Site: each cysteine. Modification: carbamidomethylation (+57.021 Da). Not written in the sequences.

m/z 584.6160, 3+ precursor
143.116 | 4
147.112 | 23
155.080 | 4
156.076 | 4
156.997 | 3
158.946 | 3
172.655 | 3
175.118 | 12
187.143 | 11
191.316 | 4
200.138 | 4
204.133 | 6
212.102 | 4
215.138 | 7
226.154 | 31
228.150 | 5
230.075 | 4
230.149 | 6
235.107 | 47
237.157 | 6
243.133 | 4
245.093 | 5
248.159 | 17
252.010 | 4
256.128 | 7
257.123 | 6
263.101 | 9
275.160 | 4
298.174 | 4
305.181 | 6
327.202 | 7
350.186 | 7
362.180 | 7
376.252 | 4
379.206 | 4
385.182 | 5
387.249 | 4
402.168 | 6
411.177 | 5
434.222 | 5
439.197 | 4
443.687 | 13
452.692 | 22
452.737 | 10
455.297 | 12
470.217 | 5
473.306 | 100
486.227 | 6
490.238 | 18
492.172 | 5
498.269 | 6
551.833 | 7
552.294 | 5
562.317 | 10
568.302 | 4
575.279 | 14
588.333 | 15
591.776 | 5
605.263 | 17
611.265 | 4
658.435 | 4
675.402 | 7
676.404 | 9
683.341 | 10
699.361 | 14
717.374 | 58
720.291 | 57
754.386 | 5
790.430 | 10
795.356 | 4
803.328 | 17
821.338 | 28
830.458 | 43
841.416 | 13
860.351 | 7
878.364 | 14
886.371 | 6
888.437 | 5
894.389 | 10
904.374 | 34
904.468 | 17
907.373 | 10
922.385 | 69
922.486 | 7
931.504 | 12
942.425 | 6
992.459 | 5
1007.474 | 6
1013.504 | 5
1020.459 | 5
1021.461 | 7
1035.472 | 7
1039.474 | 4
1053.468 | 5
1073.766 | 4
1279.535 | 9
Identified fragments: {"y1": 147.112, "y2": 248.159, "y3": 376.252, "y4": 473.306, "y4^2": 237.157, "y5": 588.333, "y6": 717.374, "y7": 830.458, "y8": 931.504, "b2": 362.180, "b3": 490.238, "b4": 605.263, "b5": 720.291, "b6": 821.338, "b6^2": 411.177, "b7": 922.385, "b8": 1035.472, "b10": 1279.535, "y2-18": 230.149, "y4-18": 455.297, "y4-18^2": 228.150, "y6-18": 699.361, "y6-18^2": 350.186, "b6-18": 803.328, "b6-18^2": 402.168, "b7-18": 904.374, "b7-18^2": 452.692, "a7": 894.389, "a8": 1007.474, "int. TI-28": 187.143, "int. TI": 215.138, "int. PK": 226.154, "int. IE": 243.133, "int. PKT": 327.202}
Call: [+42.0106]-RYQDDTTIEDPKTK (prob. 80%)
Precursor neutral mass: 1750.826 Da

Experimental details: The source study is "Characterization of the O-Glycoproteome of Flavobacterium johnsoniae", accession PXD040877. The analysed material came from Flavobacterium johnsoniae UW101. Sample conditions: strain: UW101; material: soluble fraction; extract: SDS-PAGE gel bands, trypsin digest. The proteins had been digested by trypsin. What were the spectra measured on? Orbitrap Fusion Lumos.